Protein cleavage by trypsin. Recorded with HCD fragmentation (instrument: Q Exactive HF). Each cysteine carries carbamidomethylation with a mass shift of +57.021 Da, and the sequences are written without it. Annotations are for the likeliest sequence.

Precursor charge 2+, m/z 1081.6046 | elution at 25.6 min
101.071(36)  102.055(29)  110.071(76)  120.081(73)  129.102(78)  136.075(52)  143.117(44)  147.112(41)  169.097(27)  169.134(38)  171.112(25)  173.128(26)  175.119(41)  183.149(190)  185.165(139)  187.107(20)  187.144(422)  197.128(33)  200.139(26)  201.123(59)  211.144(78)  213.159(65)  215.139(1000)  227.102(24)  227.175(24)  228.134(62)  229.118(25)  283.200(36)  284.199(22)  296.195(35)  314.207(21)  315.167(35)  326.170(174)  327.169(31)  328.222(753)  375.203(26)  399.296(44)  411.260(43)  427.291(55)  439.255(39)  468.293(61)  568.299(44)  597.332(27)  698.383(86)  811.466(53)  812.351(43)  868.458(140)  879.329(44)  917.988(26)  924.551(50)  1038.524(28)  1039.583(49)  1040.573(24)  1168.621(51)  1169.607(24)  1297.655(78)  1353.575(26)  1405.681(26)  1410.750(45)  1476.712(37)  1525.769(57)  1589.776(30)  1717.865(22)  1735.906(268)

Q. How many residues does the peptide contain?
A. 19 residues.

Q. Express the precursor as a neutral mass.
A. In daltons, 2161.195, from (m/z − 1.00728) × 2.

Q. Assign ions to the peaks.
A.
- y1 +K, 147.112
- y4 +HAL, 468.293
- y5 +E, 597.332
- y6 +T, 698.383
- y7 +L, 811.466
- y8 +L, 924.551
- y9 +D, 1039.583
- y10 +E, 1168.621
- y11 +E, 1297.655
- y12 +I, 1410.750
- y13 +D, 1525.769
- y15 +PI, 1735.906
- y15++, 868.458
- y16++ +V, 917.988
- b2 +TI, 215.139
- b3 +L, 328.222
- b4 +V, 427.291
- y1-H2O, 129.102
- y3-NH3, 314.207
- b2-H2O, 197.128
- a2, 187.144
- a4, 399.296
- internal PI-CO, 183.149
- internal LV-CO, 185.165
- internal ID-CO, 201.123
- internal PI, 211.144
- internal LV, 213.159
- internal IL, 227.175
- internal ID, 229.118
- internal PID, 326.170
- internal PIDI, 439.255
- internal PIDIE, 568.299
- Imm-E, 102.055
- Imm-H, 110.071

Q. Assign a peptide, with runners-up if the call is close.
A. TILVPIDIEEDLLTEHALK
Confidence in the match: 0.90